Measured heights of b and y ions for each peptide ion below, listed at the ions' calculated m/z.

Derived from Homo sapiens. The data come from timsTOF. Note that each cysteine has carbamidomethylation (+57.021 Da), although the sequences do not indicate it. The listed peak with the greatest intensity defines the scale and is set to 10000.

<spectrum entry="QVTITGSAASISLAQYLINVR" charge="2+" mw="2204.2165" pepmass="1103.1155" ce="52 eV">
<Mz>274.1874 329.1819 388.2303 442.2660 501.3144 543.3137 600.3351 614.3984 758.4043 777.4617 829.4414 905.5203 916.4734 976.5574 1089.6415 1176.6736 1289.7576 1376.7897 1447.8268 1518.8639</Mz>
<y>2422 5000 4766 5312 8125 4531 4688 4922 5312 4375 9219 7188 3906 10000 5859 3438 3750 3750 4688 3281</y>
<assignment>"y2" "b3" "y3" "b4" "y4" "b5" "b6" "y5" "b8" "y6" "b9" "y7" "b10" "y8" "y9" "y10" "y11" "y12" "y13" "y14"</assignment>
</spectrum>

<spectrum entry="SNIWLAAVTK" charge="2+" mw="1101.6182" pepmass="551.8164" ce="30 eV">
<Mz>202.0822 248.1605 315.1663 347.2289 418.2660 489.3031 501.2456 602.3872 614.3297 756.4039 788.4665 855.4723 901.5505</Mz>
<y>3289 2815 5078 2053 4580 6816 3079 4395 2053 1473 10000 1526 2632</y>
<assignment>"b2" "y2" "b3" "y3" "y4" "y5" "b4" "y6" "b5" "b7" "y7" "b8" "y8"</assignment>
</spectrum>

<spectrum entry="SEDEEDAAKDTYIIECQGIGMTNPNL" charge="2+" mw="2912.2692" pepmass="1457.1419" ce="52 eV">
<Mz>343.1976 457.2405 558.2882 746.3502 847.2952 916.4557 1090.4171 1354.5281 1467.6122</Mz>
<y>4226 4578 7534 5283 4858 2605 2113 10000 5703</y>
<assignment>"y3" "y4" "y5" "y7" "b8" "y9" "b10" "b12" "b13"</assignment>
</spectrum>

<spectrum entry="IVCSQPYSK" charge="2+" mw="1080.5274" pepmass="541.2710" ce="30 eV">
<Mz>234.1448 373.1904 397.2082 460.2224 494.2609 588.2810 622.3195 709.3515 848.3971 869.3822 935.4291 968.4506</Mz>
<y>1633 1670 1688 744 10000 2087 2159 4048 962 4319 1561 4409</y>
<assignment>"y2" "b3" "y3" "b4" "y4" "b5" "y5" "y6" "b7" "y7" "b8" "y8"</assignment>
</spectrum>

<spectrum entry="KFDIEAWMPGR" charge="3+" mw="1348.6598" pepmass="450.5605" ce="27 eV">
<Mz>329.1932 460.2337 504.2816 588.2813 633.3243 646.3130 704.3614 717.3501 890.4407</Mz>
<y>7617 10000 3577 3975 3376 5830 5229 3975 3708</y>
<assignment>"y3" "y4" "b4" "b10++" "b5" "y5" "b6" "y6" "b7"</assignment>
</spectrum>

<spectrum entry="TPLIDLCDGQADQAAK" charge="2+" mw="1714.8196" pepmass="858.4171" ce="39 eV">
<Mz>218.1499 312.1918 417.2456 425.2758 532.2726 540.3028 603.3097 653.3868 731.3682 788.3897 813.4175 903.4166 928.4445 985.4659 1063.4473 1113.5245 1176.5314 1184.5616 1291.5583 1404.6423</Mz>
<y>8521 7563 3740 10000 4695 8521 6523 10000 5825 3218 8867 5391 5825 4348 3303 4783 4434 5566 3044 6606</y>
<assignment>"y2" "b3" "y4" "b4" "y5" "b5" "y6" "b6" "y7" "y8" "b7" "y9" "b8" "b9" "y10" "b10" "y11" "b11" "y12" "y13"</assignment>
</spectrum>

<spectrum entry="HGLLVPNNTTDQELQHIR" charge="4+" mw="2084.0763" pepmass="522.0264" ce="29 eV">
<Mz>288.2030 308.1717 421.2558 425.2619 473.7589 519.7700 520.3242 553.3205 570.2938 620.8177 666.4045 677.8391 731.4199 783.3870 795.4471 845.4628 889.4632 923.5057 974.5160 1038.5327 1139.5803 1240.6281</Mz>
<y>4495 4622 5044 8530 2983 3193 10000 5967 2732 4285 4873 3613 1975 3025 6177 2395 2354 6851 2437 1471 2605 1891</y>
<assignment>"y2" "b3" "b4" "y3" "b9++" "y8++" "b5" "y4" "y9++" "y10++" "y5" "y11++" "b7" "y13++" "y6" "b8" "y15++" "y7" "y17++" "y8" "y9" "y10"</assignment>
</spectrum>

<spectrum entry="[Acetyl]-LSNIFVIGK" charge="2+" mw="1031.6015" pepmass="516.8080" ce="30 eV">
<Mz>204.1343 243.1339 317.2183 357.1768 416.2867 470.2609 563.3552 617.3293 676.4392 716.3978 790.4822 829.4818 877.5142</Mz>
<y>3755 4431 3723 2339 1415 2769 2430 2430 3230 2153 10000 1661 3076</y>
<assignment>"y2" "b2" "y3" "b3" "y4" "b4" "y5" "b5" "y6" "b6" "y7" "b7" "y8"</assignment>
</spectrum>

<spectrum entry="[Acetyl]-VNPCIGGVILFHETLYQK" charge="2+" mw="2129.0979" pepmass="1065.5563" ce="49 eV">
<Mz>353.1819 438.2347 513.2126 683.3181 740.3396 781.4091 839.4080 918.4680 952.4921 1065.5364 1065.5762 1178.6205 1291.7045 1447.7944 1504.8158</Mz>
<y>5728 5244 2581 4919 7500 10000 3872 2500 3628 9272 8550 4678 3306 3145 6772</y>
<assignment>"b3" "y3" "b4" "b6" "b7" "y6" "b8" "y7" "b9" "y8" "b10" "y9" "y10" "y12" "y13"</assignment>
</spectrum>

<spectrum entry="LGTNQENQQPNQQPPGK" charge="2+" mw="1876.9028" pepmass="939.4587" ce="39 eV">
<Mz>386.2034 398.2398 526.2984 643.3046 757.3475 865.4526 885.4061 993.5112 1013.4647 1224.5603 1235.6127 1352.6189 1480.6775 1577.7302</Mz>
<y>3218 10000 4712 5688 2585 4541 3562 2988 6206 3679 3333 2585 1781 1322</y>
<assignment>"b4" "y4" "y5" "b6" "b7" "y8" "b8" "y9" "b9" "b11" "y11" "b12" "b13" "b14"</assignment>
</spectrum>

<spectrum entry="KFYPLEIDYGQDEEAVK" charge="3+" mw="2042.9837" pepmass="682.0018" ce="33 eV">
<Mz>439.2340 446.2524 536.2867 575.3035 649.3708 690.3304 778.4134 803.3857 818.3890 875.4105 949.4464 1006.5244 1038.4739 1153.5007</Mz>
<y>5078 7109 2734 3672 5469 5703 10000 9141 6250 3047 5078 3906 7500 5234</y>
<assignment>"b3" "b7++" "b4" "y5" "b5" "y6" "b6" "y14++" "y7" "y8" "b16++" "b8" "y9" "y10"</assignment>
</spectrum>

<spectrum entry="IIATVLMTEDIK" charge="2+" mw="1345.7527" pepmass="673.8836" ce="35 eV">
<Mz>227.1754 260.1969 298.2125 375.2238 399.2602 498.3286 504.2664 605.3141 611.4127 736.3546 742.4532 849.4387 948.5070 1049.5547 1087.5704 1120.5918 1233.6759</Mz>
<y>5571 3164 3459 3755 2700 1309 2025 4387 1646 8057 3164 10000 3923 2996 2405 10000 2827</y>
<assignment>"b2" "y2" "b3" "y3" "b4" "b5" "y4" "y5" "b6" "y6" "b7" "y7" "y8" "y9" "b10" "y10" "y11"</assignment>
</spectrum>